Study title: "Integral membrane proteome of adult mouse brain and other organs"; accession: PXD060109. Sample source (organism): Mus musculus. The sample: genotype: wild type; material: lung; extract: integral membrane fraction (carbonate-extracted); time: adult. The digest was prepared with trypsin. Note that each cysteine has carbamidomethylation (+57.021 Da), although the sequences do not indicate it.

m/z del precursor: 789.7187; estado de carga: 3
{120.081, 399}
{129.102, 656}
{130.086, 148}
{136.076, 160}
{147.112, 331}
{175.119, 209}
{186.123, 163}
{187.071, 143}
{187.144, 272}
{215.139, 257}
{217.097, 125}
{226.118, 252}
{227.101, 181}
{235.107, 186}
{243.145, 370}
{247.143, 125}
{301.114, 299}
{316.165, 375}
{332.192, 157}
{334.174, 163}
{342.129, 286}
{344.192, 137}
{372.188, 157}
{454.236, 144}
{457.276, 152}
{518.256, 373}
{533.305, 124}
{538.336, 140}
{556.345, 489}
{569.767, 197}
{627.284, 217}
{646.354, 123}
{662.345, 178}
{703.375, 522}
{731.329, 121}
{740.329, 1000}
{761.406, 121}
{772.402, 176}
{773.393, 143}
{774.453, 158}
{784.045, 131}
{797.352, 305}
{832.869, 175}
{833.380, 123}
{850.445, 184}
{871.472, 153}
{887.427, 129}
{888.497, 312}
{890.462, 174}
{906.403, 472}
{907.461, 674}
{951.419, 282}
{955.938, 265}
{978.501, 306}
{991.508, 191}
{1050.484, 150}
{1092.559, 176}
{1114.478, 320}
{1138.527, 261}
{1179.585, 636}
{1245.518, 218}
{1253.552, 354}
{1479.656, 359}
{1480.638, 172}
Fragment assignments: 120.081 = imm(F); 129.102 = y1-18; 130.086 = y1-17; 147.112 = y1; 186.123 = int GK; 187.071 = int GE; 187.144 = a2; 215.139 = b2; 227.101 = int PE; 243.145 = int NK; 247.143 = int VF; 301.114 = int GEN; 332.192 = y3; 342.129 = int PED; 344.192 = int TNK; 372.188 = int GKGE; 454.236 = y9^2+; 457.276 = b4; 518.256 = y5; 538.336 = b5-18; 556.345 = b5; 569.767 = y11^2+; 627.284 = y12^2+; 646.354 = y6; 703.375 = y7; 731.329 = y14-18^2+; 740.329 = y14^2+; 774.453 = b7; 784.045 = precursor-17^3+; 797.352 = y15^2+; 832.869 = y16^2+; 850.445 = y8; 871.472 = b8-17; 888.497 = b8; 906.403 = y17^2+; 907.461 = y9; 955.938 = y18^2+; 978.501 = y10; 1138.527 = y11; 1253.552 = y12; 1479.656 = y14
Shortlist:
#1 ITNKVFANPEDCAGFGKGENAK (prob. 0.99)
Molecular formula: C102H159N29O34S | Precursor mass error: +0.7 ppm | Share of listed intensity explained: 71% | Backbone bonds with an ion: 16 of 21 | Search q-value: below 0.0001 | Protein match: Microsomal glutathione S-transferase 1 (Mgst1, Q91VS7)